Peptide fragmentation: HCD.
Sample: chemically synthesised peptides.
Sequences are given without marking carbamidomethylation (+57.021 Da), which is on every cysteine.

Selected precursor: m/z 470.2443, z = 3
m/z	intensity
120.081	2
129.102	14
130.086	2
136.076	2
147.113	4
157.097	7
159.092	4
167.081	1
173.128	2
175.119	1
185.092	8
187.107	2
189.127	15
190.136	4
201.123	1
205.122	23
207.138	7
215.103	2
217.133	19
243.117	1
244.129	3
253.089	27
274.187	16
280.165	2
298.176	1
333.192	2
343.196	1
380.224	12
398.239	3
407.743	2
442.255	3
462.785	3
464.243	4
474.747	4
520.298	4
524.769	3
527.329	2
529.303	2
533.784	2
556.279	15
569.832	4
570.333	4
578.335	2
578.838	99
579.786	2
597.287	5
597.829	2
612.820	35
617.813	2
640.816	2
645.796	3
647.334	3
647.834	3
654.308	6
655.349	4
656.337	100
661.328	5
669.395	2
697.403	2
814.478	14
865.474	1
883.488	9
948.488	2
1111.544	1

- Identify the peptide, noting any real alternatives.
  1. PSLYWRLCWK (99%)

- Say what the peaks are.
  147.113 -> y1+ | 333.192 -> y2+ | 948.488 -> y6+ | 474.747 -> y6++ | 1111.544 -> y7+ | 556.279 -> y7++ | 612.820 -> y8++ | 656.337 -> y9++ | 185.092 -> b2+ | 298.176 -> b3+ | 129.102 -> y1-H2O+ | 130.086 -> y1-NH3+ | 647.334 -> y9-H2O++ | 167.081 -> b2-H2O+ | 280.165 -> b3-H2O+ | 157.097 -> a2+ | 464.243 -> p-H2O+++ | 136.076 -> Y immonium | 159.092 -> W immonium | 647.834 -> y9-H2O++ isotope